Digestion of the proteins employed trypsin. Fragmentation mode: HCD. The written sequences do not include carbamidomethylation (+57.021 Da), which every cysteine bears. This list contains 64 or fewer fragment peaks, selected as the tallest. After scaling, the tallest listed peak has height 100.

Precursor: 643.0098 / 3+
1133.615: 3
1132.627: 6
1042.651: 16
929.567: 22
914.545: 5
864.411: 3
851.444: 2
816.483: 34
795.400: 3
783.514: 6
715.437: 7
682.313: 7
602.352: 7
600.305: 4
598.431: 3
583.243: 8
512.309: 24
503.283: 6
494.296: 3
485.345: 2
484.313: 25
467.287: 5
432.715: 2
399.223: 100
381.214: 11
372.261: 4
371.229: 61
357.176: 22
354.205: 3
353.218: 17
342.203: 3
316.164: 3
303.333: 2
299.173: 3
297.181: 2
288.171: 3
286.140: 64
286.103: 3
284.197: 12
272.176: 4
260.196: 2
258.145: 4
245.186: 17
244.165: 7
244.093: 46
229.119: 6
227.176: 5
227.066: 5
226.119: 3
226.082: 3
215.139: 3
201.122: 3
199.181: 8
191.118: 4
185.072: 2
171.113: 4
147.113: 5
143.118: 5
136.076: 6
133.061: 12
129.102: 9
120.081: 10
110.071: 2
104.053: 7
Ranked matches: {"PQGGQDVLSMMGQLLKPK": 0.45, "PQGGQDVISMMGQLLKPK": 0.45}
Neutral mass: 1926.008 Da
Fragment matches, taking the likeliest candidate: imm. M 104.053; y1-H2O 129.102; y1 147.113; b2 226.119; y2 244.165; y3 372.261; y4 485.345; b6 583.243; y5 598.431; b7 682.313; y7 783.514; b8 795.400; y16++ 851.444; b9-H2O 864.411; y8 914.545; y10 1132.627